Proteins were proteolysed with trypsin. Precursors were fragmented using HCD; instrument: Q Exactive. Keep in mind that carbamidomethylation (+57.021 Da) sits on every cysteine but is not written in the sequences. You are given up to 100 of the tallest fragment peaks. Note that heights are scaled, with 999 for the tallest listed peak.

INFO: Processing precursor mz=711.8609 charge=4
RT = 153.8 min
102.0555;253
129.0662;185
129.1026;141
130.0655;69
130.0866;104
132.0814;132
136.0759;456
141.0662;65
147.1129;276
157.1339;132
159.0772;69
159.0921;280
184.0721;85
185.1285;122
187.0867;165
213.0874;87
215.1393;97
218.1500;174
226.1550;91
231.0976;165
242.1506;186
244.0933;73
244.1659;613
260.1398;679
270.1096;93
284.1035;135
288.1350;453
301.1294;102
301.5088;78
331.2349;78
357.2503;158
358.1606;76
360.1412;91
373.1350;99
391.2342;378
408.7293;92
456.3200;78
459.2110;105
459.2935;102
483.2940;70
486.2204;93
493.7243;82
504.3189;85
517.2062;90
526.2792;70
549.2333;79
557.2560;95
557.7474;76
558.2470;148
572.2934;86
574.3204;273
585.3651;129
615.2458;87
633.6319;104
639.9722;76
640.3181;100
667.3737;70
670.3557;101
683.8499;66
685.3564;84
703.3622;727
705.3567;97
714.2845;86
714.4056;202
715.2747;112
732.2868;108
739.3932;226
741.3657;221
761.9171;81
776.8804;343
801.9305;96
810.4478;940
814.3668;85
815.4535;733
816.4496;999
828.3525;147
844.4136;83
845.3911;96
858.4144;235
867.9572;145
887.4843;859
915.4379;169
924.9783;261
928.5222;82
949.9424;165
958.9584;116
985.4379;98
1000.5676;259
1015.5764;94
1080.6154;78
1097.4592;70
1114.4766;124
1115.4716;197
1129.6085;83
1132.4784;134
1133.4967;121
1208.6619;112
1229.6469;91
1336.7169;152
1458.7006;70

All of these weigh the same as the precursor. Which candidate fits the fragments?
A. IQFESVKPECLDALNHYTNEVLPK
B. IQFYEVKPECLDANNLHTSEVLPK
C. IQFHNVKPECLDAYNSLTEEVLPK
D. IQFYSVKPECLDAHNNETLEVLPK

Answer: C

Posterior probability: 99%
Peak annotations:
immonium E: 102.0555
y1-H2O: 129.1026
y1-NH3: 130.0866
immonium Y: 136.0759
y1: 147.1129
y2-H2O: 226.1550
b2: 242.1506
y2: 244.1659
y3: 357.2503
int EEV: 358.1606
int TEE: 360.1412
y4: 456.3200
int TEEV: 459.2110
b4: 526.2792
y5: 585.3651
int PECLD: 615.2458
b5: 640.3181
b11 2+: 683.8499
y6: 714.4056
b6: 739.3932
b12 2+: 741.3657
b13 2+: 776.8804
y7: 815.4535
b14 2+: 858.4144
b15 2+: 915.4379
b16-H2O 2+: 949.9424
b16 2+: 958.9584
y9: 1015.5764
y10: 1129.6085